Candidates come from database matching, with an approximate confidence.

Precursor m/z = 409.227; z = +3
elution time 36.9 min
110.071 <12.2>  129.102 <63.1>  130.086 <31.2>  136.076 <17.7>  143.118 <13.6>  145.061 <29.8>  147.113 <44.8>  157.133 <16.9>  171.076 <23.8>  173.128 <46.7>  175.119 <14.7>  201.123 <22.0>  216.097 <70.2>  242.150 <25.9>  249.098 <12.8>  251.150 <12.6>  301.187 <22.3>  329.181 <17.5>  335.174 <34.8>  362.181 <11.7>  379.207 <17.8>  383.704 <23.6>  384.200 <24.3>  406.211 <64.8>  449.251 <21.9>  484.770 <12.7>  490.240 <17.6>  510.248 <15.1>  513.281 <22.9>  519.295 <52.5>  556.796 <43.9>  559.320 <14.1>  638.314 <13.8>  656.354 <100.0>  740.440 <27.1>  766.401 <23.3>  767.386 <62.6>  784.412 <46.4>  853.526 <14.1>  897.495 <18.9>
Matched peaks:
y1 +K: 147.113
y3 +GM: 335.174
y4 +A: 406.211
y5 +L: 519.295
y6 +H: 656.354
y7 +Q: 784.412
y8 +I: 897.495
y8(2+): 449.251
y9(2+) +A: 484.770
y10(2+) +G: 513.281
y11(2+) +S: 556.796
b2 +IS: 201.123
b4 +GA: 329.181
y1-H2O: 129.102
y1-NH3: 130.086
y7-NH3: 767.386
y7-NH3(2+): 384.200
a2: 173.128
a4: 301.187
int. SG: 145.061
int. SGA: 216.097
int. IQ: 242.150
int. HL: 251.150
int. IQH: 379.207
Imm-H: 110.071
Sequence: ISGAIQHLAGMK
Probability: 99%
Alternatives: n/a
Mods: none; Monoisotopic mass: 1224.6649 Da; Share of listed intensity explained: 78%; Cleavages seen: 10 of 11; Protein: Electron transfer flavoprotein subunit alpha, mitochondrial (ETFA, P13804); Residues whose order the peaks leave open: G10-M11

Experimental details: Sample species: Homo sapiens. The peptide ions were fragmented by HCD.